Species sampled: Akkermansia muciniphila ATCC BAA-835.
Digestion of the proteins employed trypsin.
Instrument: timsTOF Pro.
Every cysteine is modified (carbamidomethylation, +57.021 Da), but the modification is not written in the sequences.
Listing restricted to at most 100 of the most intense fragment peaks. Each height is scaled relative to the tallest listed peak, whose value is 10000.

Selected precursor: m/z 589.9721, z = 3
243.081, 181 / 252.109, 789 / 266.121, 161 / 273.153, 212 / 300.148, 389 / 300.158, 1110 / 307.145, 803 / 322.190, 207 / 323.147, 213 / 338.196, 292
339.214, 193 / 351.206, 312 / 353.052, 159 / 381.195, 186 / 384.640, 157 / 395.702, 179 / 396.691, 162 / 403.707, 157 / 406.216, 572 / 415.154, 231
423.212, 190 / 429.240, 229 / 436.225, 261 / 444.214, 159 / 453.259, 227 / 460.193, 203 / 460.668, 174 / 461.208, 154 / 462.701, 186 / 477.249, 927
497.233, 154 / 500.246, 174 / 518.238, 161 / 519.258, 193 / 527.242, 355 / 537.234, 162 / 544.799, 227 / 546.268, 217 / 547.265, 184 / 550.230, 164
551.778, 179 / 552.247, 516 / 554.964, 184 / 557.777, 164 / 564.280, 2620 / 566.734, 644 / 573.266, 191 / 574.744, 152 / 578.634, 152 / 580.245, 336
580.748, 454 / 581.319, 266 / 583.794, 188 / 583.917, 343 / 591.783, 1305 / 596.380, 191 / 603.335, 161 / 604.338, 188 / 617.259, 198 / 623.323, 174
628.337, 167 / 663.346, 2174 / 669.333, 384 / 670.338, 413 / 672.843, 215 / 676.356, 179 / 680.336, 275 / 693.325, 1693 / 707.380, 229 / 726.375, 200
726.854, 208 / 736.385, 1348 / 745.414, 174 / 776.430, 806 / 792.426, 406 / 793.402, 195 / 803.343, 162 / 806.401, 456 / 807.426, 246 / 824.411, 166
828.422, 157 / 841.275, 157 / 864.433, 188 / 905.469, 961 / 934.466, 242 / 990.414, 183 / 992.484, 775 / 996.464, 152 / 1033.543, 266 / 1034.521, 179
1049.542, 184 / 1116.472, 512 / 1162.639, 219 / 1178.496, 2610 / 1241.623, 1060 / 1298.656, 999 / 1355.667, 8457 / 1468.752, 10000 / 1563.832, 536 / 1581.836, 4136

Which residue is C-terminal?
K, lysine.

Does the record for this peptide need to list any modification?
No modification to report.

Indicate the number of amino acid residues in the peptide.
17 amino acid residues.

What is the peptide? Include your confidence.
DALIGGHAQEIVSAVCK [0.99]

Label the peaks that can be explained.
{"y2": 307.145, "y3": 406.216, "y4": 477.249, "y5": 564.280, "y6": 663.346, "y7": 776.430, "y8": 905.469, "y9": 1033.543, "y11": 1241.623, "y12": 1298.656, "y13": 1355.667, "y14": 1468.752, "y15": 1581.836, "b3": 300.158, "b10": 992.484, "y5-H2O": 546.268, "y5-NH3": 547.265, "y13-H2O^2+": 669.333, "y14-NH3^2+": 726.375, "y15-H2O": 1563.832, "b9-H2O^2+": 423.212, "b14-H2O^2+": 672.843, "int(GGH)": 252.109, "int(GGHA)": 323.147}